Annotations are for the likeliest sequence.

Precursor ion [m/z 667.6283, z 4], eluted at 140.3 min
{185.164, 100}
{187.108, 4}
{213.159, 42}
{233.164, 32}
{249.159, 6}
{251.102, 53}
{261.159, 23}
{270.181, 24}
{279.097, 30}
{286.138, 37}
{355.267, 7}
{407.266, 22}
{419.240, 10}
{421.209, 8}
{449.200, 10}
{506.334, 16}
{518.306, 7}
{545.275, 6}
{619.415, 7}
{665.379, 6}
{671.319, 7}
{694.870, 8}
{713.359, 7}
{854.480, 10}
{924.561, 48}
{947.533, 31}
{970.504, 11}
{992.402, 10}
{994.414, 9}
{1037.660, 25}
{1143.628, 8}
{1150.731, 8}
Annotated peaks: 185.164 (a2); 187.108 (internal SV); 213.159 (b2); 233.164 (internal FL-CO); 251.102 (internal DY-CO); 261.159 (internal FL); 270.181 (b3); 279.097 (internal DY); 286.138 (internal GID); 407.266 (y3); 419.240 (internal IPAH); 449.200 (internal GIDY); 506.334 (y4); 518.306 (internal PAHLV); 619.415 (y5); 665.379 (internal PAHLVF); 854.480 (y15^2); 924.561 (y8); 947.533 (y17^2); 1037.660 (y9); 1150.731 (y10)
Peptide: LVGIDYLSVAAYDHLIPAHLVFLK
Estimated confidence: probable, 90%
Precursor mass error: +0.2 ppm; Matched intensity: 86%; Taxon: Glycine max; Neutral mass: 2666.484 Da; Stretches of unproven order: L1-V2, I4-L7, S8-V9, A10-H14, P17-H19, F22-K24

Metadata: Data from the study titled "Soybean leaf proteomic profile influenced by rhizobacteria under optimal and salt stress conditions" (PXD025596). Origin (species): Glycine max. For digestion, trypsin was used. Mass spectrometer used: Q Exactive HF.